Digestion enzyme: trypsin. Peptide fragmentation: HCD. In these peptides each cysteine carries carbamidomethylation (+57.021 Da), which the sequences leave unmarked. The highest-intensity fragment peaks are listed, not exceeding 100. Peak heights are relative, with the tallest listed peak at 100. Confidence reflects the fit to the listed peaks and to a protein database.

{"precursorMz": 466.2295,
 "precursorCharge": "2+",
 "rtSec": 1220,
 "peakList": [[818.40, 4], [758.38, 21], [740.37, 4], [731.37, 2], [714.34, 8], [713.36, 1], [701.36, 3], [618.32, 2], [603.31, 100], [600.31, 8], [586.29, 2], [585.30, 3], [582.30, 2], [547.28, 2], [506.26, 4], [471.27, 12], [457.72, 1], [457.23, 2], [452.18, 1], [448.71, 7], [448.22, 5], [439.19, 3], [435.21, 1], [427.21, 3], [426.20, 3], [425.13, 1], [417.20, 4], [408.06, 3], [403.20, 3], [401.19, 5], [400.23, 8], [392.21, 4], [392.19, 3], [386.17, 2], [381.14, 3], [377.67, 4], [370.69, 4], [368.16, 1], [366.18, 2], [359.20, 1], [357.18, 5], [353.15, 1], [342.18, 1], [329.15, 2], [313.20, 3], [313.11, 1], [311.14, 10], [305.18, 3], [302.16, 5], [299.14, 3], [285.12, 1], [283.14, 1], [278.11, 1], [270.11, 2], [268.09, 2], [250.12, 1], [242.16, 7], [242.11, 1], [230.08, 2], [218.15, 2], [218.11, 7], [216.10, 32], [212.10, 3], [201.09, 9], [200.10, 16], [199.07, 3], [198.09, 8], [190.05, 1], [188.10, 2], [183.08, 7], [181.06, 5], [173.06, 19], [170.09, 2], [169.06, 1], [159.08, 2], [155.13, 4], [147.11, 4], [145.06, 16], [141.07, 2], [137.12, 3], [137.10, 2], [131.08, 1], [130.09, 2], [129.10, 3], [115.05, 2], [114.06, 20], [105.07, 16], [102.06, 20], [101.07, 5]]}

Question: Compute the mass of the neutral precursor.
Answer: 930.444 Da, the result of (m/z minus 1.00728) times 2.

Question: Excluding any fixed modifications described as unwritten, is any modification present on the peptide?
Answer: Yes, record acetylation on the N-terminus.

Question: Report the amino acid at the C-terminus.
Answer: Lysine (K)

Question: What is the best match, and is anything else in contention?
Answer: [Acetyl]-ASQPNSSAK
Probability correct: 0.99

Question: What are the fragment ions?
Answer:
- imm(Q), 101.07
- b1, 114.06
- y1-H2O, 129.10
- y1-NH3, 130.09
- y1, 147.11
- b2-H2O, 183.08
- b2, 201.09
- y2, 218.15
- internal PNS, 299.14
- y6++, 302.16
- y3, 305.18
- b3-H2O, 311.14
- b3, 329.15
- y7-H2O++, 357.18
- internal PNSS, 386.17
- y4, 392.21
- y8-NH3++, 401.19
- y5, 506.26
- y6-H2O, 585.30
- y6-NH3, 586.29
- y6, 603.31
- y7-H2O, 713.36
- y7-NH3, 714.34
- y7, 731.37
- y8, 818.40

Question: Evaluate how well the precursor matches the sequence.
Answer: Theory gives m/z 466.2276; the error is then +4.0 ppm.

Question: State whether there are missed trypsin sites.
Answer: No missed sites.